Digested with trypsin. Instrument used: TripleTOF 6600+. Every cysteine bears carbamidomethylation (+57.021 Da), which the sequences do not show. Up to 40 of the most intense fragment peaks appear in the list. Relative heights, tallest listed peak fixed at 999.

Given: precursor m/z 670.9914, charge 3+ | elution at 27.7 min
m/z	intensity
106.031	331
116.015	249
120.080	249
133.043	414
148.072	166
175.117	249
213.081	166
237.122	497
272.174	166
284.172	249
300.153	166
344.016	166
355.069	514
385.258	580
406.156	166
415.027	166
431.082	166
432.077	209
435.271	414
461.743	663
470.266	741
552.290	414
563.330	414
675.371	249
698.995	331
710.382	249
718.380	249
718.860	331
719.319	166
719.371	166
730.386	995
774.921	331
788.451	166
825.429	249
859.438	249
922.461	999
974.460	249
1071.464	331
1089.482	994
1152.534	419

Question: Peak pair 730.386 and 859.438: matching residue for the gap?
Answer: Here the gap is 129.052, a match for glutamate (E) with its residue mass of 129.043.

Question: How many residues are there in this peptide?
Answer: It contains 16 residues.

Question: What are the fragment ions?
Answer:
- imm. F, 120.080
- y1, 175.117
- y3, 435.271
- y7²⁺, 461.743
- b4, 470.266
- y4, 563.330
- b6, 730.386
- y6, 825.429
- b7, 859.438
- y7, 922.461
- b8, 974.460
- b9-H2O, 1071.464
- b9, 1089.482
- y9, 1152.534

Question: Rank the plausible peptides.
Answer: RAELPYEDDPDFQFLR
Confidence: 99%
Alternatives: none close

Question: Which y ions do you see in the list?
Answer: y1, y3, y4, y6, y7 and y9.

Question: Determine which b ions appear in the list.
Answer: b4, b6, b7, b8 and b9.

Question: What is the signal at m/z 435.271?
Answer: The peak at m/z 435.271 is the ion y3, which here means the last 3 residues (FLR), charge 1+.